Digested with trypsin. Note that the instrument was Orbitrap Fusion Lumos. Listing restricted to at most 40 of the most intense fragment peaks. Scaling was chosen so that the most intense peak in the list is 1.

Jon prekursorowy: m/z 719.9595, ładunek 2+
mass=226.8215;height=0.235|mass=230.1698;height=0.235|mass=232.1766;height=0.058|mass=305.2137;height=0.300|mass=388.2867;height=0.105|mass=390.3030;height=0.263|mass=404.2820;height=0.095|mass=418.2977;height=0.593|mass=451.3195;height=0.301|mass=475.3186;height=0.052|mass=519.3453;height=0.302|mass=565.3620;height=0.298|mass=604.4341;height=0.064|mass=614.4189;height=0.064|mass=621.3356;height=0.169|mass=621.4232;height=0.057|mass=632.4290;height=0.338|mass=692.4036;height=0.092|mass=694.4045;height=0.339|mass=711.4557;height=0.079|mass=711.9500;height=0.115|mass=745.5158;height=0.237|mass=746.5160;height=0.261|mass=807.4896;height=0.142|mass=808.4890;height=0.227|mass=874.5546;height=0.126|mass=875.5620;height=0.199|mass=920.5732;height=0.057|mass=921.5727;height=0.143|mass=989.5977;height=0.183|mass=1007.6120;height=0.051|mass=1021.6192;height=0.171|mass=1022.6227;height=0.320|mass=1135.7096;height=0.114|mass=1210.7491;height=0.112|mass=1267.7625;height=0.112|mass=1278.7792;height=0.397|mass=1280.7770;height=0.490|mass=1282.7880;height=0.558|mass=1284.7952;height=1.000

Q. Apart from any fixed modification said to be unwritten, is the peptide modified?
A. Yes. Present: a TMTpro tag on the N-terminus and a TMTpro tag on K7.

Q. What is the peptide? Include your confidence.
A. (+304.21)-ITLIENK(+304.21) (confidence 0.99)

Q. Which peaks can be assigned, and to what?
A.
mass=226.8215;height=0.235 [unknown]|mass=230.1698;height=0.235 [unknown]|mass=232.1766;height=0.058 [unknown]|mass=305.2137;height=0.300 [whole tag]|mass=388.2867;height=0.105 [unknown]|mass=390.3030;height=0.263 [a1]|mass=404.2820;height=0.095 [unknown]|mass=418.2977;height=0.593 [b1]|mass=451.3195;height=0.301 [y1]|mass=475.3186;height=0.052 [unknown]|mass=519.3453;height=0.302 [b2]|mass=565.3620;height=0.298 [y2]|mass=604.4341;height=0.064 [a3]|mass=614.4189;height=0.064 [b3-H2O]|mass=621.3356;height=0.169 [unknown]|mass=621.4232;height=0.057 [unknown]|mass=632.4290;height=0.338 [b3]|mass=692.4036;height=0.092 [unknown]|mass=694.4045;height=0.339 [y3]|mass=711.4557;height=0.079 [unknown]|mass=711.9500;height=0.115 [unknown]|mass=745.5158;height=0.237 [b4]|mass=746.5160;height=0.261 [unknown]|mass=807.4896;height=0.142 [y4]|mass=808.4890;height=0.227 [unknown]|mass=874.5546;height=0.126 [b5]|mass=875.5620;height=0.199 [unknown]|mass=920.5732;height=0.057 [y5]|mass=921.5727;height=0.143 [unknown]|mass=989.5977;height=0.183 [unknown]|mass=1007.6120;height=0.051 [unknown]|mass=1021.6192;height=0.171 [y6]|mass=1022.6227;height=0.320 [unknown]|mass=1135.7096;height=0.114 [unknown]|mass=1210.7491;height=0.112 [unknown]|mass=1267.7625;height=0.112 [unknown]|mass=1278.7792;height=0.397 [unknown]|mass=1280.7770;height=0.490 [unknown]|mass=1282.7880;height=0.558 [unknown]|mass=1284.7952;height=1.000 [unknown]

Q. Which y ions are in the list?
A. y1, y2, y3, y4, y5 and y6.

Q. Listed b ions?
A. b1, b2, b3, b4 and b5.